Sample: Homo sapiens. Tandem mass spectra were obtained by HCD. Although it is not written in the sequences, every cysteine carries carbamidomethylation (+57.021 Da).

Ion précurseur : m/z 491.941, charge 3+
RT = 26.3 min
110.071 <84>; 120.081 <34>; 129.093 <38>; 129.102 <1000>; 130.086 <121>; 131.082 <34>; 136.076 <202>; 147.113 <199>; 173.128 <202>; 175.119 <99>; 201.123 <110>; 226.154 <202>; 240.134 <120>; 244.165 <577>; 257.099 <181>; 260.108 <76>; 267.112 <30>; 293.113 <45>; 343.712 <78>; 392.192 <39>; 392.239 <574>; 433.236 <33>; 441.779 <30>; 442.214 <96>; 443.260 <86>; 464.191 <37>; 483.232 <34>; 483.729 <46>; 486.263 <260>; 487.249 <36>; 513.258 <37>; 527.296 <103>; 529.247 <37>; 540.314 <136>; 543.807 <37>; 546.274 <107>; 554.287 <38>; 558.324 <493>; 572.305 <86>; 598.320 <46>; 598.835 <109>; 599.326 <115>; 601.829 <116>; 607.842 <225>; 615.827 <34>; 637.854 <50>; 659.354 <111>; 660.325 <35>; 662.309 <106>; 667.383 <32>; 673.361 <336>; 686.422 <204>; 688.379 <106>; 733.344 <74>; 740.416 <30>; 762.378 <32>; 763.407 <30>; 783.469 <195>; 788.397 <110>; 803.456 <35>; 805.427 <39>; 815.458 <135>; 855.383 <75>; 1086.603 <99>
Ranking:
1. KMQASIEKGGSLPK [99%]
PTMs: none; Theoretical neutral mass: 1472.8021 Da; Explained intensity: 63%; Protein: Nucleophosmin (NPM1, P06748); Location: 250-263; Order not fixed by the main ion series: A4-S5, G9-L12
Fragment ions: 129.102 is y1-18 | 130.086 is y1-17 | 147.113 is y1 | 173.128 is int. SI-28 | 201.123 is int. SI | 226.154 is y2-18 | 244.165 is y2 | 260.108 is int. MQ | 343.712 is y7^2 | 442.214 is b4-17 | 486.263 is parent-17^3 | 529.247 is b5-17 | 540.314 is y6-18 | 543.807 is y11^2 | 546.274 is b5 | 558.324 is y6 | 598.835 is y12-18^2 | 599.326 is y12-17^2 | 607.842 is y12^2 | 615.827 is b12^2 | 659.354 is b6 | 673.361 is y13^2 | 686.422 is y7 | 788.397 is b7 | 815.458 is y8 | 1086.603 is y11